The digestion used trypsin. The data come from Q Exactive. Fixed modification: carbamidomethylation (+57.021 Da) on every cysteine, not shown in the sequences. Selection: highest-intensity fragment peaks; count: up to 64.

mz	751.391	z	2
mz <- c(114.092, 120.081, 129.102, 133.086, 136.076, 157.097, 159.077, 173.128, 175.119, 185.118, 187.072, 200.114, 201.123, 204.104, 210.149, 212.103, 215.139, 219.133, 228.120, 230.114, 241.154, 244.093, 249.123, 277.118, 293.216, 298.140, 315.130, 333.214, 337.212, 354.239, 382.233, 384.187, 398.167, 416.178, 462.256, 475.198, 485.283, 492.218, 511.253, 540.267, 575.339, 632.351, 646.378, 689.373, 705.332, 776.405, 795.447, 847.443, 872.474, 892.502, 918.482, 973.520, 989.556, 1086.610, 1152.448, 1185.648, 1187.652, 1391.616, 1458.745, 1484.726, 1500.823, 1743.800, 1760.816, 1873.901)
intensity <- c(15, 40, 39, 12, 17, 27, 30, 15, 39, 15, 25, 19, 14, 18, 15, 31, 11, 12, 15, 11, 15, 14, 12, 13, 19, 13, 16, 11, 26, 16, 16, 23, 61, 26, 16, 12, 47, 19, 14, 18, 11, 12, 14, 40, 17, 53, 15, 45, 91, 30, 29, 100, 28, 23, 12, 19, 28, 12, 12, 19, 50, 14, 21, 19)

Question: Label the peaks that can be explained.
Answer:
  129.102 y1-H2O
  159.077 a2
  187.072 b2
  298.140 int(PEA)
  315.130 b3
  333.214 y3
  398.167 b4-H2O
  416.178 b4
  462.256 y4
  511.253 b5-H2O
  540.267 int(PEALE)
  575.339 y5
  646.378 y6
  872.474 y8
  973.520 y9
  1086.610 y10
  1187.652 y11

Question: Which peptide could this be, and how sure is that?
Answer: DAQTITPEALESVK (confidence 0.99)